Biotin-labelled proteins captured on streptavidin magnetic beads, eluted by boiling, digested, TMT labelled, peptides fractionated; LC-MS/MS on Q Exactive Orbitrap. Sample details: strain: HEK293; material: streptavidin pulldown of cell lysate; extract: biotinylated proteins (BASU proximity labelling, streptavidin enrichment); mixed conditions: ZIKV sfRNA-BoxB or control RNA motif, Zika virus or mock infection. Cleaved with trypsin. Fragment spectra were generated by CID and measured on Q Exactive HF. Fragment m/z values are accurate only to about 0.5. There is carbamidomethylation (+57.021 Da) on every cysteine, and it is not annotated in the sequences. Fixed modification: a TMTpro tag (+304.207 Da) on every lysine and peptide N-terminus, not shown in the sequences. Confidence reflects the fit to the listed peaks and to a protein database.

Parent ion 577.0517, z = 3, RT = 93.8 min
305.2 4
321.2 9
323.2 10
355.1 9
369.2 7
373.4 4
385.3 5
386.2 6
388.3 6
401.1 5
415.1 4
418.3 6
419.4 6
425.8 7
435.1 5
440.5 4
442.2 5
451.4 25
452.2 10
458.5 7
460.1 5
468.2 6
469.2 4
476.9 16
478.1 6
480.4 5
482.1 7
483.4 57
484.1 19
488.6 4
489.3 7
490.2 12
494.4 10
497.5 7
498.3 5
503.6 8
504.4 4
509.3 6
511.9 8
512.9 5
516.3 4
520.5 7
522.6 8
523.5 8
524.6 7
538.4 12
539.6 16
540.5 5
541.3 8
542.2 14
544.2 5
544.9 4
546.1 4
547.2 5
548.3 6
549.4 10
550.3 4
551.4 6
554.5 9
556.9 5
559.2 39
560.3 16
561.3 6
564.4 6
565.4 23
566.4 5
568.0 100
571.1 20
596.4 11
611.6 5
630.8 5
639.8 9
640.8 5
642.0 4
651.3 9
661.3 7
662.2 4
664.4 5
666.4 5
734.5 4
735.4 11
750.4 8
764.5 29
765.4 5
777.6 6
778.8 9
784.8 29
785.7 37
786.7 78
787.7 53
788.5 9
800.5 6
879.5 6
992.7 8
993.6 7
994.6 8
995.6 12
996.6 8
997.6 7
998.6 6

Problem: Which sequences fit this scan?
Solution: KLDILSK
Probability correct: 85%
Competing matches: KLDLISK 15%
Leucine and isoleucine cannot be told apart here.

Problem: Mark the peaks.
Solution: 451.4 = y1, 538.4 = y2, 651.3 = y3, 764.5 = y4, 879.5 = y5, 992.7 = y6, 483.4 = b3^2, 596.4 = b5^2, 639.8 = b6^2, 571.1 = prec-18^3, 452.2 = y1 13C, 765.4 = y4 13C

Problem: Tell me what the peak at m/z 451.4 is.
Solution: Peak m/z 451.4 -> y1: the last residue (K), charge 1+.

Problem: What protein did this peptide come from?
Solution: Ankyrin repeat domain-containing protein 50 (ANKRD50, Q9ULJ7), residues 388 to 394 (shared; other genes: 1).

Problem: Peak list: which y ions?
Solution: y1, y2, y3, y4, y5 and y6.

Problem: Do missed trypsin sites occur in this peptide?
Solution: Yes: after K1 (1 in all).